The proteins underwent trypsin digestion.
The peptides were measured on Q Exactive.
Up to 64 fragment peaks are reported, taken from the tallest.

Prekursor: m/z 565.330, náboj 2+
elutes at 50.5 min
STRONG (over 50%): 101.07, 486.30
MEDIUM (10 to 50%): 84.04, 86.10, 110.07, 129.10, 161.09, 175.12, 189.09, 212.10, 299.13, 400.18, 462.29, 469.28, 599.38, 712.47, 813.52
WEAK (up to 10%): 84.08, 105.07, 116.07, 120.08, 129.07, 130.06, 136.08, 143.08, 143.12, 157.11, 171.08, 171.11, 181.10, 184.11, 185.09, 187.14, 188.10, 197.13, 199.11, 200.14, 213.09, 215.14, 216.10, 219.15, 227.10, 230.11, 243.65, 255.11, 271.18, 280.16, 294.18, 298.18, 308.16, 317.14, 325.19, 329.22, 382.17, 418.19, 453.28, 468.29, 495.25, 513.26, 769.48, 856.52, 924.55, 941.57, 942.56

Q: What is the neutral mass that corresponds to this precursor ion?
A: 1128.645 Da, calculated as (m/z − 1.00728) × 2.

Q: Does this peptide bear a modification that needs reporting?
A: None to report.

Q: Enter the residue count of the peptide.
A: A total of 10 residues.

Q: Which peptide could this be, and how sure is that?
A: TSQTLIPTLR
Probability: 99%

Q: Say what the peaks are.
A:
| m/z | ion |
|---|---|
| 84.04 | Q-NH3 immonium |
| 86.10 | L/I immonium |
| 101.07 | Q immonium |
| 157.11 | y1-H2O |
| 161.09 | a2 |
| 171.08 | b2-H2O |
| 171.11 | internal PT-CO |
| 175.12 | y1 |
| 181.10 | internal PT-H2O |
| 187.14 | internal TL-CO |
| 188.10 | internal SQ-CO |
| 189.09 | b2 |
| 197.13 | internal TL-H2O |
| 199.11 | internal PT |
| 212.10 | internal QT-H2O |
| 215.14 | internal TL |
| 216.10 | internal SQ |
| 230.11 | internal QT |
| 271.18 | y2-NH3 |
| 299.13 | b3-H2O |
| 317.14 | b3 |
| 400.18 | b4-H2O |
| 418.19 | b4 |
| 462.29 | y8-H2O^2 |
| 468.29 | y4-H2O |
| 469.28 | y4-NH3 |
| 486.30 | y4 |
| 513.26 | b5-H2O |
| 599.38 | y5 |
| 712.47 | y6 |
| 813.52 | y7 |
| 924.55 | y8-NH3 |
| 941.57 | y8 |

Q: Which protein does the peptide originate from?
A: Proline--tRNA ligase (proS, A0A0K2GAC6), residues 3 to 12.

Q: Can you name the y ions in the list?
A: y1, y4, y5, y6, y7 and y8.

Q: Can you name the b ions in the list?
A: b2, b3 and b4.

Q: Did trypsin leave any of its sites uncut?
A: There are none.